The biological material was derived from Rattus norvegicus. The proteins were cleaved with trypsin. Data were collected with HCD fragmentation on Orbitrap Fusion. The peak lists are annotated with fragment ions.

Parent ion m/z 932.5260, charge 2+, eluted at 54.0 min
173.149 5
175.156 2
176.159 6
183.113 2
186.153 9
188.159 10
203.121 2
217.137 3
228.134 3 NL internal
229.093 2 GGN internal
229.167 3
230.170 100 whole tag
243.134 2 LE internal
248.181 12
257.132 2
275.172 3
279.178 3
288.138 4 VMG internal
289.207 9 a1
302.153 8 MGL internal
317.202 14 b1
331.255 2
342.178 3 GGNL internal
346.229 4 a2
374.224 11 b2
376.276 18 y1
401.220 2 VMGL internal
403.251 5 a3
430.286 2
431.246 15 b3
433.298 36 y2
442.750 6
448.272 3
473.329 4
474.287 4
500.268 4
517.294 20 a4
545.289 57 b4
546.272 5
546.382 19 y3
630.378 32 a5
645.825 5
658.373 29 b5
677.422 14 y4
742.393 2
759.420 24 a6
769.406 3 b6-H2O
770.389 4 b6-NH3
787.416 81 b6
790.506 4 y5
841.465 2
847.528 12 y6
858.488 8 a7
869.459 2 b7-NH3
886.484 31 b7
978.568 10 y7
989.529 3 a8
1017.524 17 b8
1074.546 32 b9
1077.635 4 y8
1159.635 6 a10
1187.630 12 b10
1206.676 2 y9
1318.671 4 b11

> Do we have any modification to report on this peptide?
Yes. Mods: a TMT 6/10/11-plex tag on the N-terminus and a TMT 6/10/11-plex tag on K14.

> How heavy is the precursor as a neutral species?
The calculation (m/z − 1.00728) × 2 returns 1863.037 Da.

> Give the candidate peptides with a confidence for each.
(tmt)-SGGNLEVMGLMLGK(tmt), 0.99

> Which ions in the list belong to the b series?
b1, b2, b3, b4, b5, b6, b7, b8, b9, b10 and b11.

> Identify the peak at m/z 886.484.
The ion b7 accounts for m/z 886.484: the first 7 residues (SGGNLEV), charge 1+.

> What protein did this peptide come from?
COP9 signalosome complex subunit 5 (Cops5, F7EUU4), residues 126 to 139.